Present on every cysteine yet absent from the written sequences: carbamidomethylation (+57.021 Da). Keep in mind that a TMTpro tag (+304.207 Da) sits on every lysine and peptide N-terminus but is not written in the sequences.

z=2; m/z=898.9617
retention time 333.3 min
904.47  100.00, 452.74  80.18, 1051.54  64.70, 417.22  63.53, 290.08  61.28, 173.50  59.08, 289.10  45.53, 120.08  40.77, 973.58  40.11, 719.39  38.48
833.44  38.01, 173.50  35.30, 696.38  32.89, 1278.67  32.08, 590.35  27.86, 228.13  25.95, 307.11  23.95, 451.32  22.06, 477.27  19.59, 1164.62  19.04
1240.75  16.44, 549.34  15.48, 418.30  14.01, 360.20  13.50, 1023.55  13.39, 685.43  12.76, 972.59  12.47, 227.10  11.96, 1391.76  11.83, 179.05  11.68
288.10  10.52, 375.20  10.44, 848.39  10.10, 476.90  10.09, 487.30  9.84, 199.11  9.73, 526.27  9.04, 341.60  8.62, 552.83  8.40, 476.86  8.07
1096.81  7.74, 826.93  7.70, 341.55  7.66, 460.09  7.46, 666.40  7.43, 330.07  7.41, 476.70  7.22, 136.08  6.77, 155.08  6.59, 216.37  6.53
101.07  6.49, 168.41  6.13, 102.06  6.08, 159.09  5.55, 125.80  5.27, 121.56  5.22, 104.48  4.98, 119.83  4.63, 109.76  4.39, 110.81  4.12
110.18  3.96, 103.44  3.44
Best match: GDLENAFLNLVQC
Probability correct: 99%
Modified residues: only the fixed ones
Chemical formula: C72[13C]7H126N18[15N]2O25S
Monoisotopic mass: 1795.9099 Da
Precursor error: -0.6 ppm
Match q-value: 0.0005
Protein: Annexin A2 (Anxa2, P07356)
Protein's organism: Mus musculus
Termini: one end was not made by the enzyme
Stretches of unproven order: G1-D2
Fragment annotation: 179.05 y1 +C | 307.11 y2 +Q | 477.27 b2 +GD | 590.35 b3 +L | 719.39 b4 +E | 833.44 b5 +N | 904.47 b6 +A | 1051.54 b7 +F | 1164.62 b8 +L | 1278.67 b9 +N | 1391.76 b10 +L | 289.10 y2-H2O | 290.08 y2-NH3 | 1023.55 a7 | 375.20 int(FLN) | 101.07 Q immonium | 102.06 E immonium | 120.08 F immonium

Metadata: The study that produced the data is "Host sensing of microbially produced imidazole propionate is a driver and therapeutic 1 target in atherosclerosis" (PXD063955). The sample was sourced from Mus musculus. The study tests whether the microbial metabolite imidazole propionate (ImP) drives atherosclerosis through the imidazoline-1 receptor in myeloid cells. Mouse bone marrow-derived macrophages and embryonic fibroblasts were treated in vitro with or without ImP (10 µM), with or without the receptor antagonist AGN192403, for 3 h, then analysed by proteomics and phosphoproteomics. Enzyme used for proteolysis: trypsin. MS instrument: Orbitrap Fusion | fragmentation: HCD.